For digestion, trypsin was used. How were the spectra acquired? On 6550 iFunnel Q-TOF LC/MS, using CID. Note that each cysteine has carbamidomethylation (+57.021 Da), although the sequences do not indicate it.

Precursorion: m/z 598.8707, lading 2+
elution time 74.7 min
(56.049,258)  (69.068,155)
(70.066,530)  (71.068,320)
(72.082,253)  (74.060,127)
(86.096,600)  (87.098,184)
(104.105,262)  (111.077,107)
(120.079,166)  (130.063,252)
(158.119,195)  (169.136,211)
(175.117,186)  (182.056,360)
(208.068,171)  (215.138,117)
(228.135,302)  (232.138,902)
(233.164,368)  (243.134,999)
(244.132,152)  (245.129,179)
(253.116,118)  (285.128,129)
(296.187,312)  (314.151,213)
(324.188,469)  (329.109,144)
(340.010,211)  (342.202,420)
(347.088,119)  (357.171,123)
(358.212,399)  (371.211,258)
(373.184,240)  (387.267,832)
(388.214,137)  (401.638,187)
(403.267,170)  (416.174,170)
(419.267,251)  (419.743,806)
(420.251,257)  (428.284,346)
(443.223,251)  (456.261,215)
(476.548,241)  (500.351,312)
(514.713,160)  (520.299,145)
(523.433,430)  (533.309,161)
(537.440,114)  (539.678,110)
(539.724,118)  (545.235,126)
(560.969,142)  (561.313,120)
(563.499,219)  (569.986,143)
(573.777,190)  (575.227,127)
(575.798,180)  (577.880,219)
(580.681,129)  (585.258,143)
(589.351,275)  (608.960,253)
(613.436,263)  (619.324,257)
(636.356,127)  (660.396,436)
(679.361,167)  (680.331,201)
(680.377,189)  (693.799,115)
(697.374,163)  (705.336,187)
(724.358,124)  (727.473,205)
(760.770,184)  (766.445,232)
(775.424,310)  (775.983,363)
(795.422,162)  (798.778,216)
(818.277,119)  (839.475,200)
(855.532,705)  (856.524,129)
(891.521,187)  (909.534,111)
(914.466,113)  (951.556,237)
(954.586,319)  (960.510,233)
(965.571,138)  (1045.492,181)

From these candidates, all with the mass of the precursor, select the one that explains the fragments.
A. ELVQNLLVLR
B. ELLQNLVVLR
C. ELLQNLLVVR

It is A, ELVQNLLVLR.

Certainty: confident, 99%
Explained peaks: b2 at 243.134; y3 at 387.267; y7 at 855.532; imm(L/I) at 86.096; b3-H2O at 324.188; b3 at 342.202; y4 at 500.351; y5 at 613.436; imm(V) at 72.082; y6 at 727.473; b8-H2O at 891.521; y1 at 175.117; b6-H2O at 679.361; b6 at 697.374; a2 at 215.138; b8 at 909.534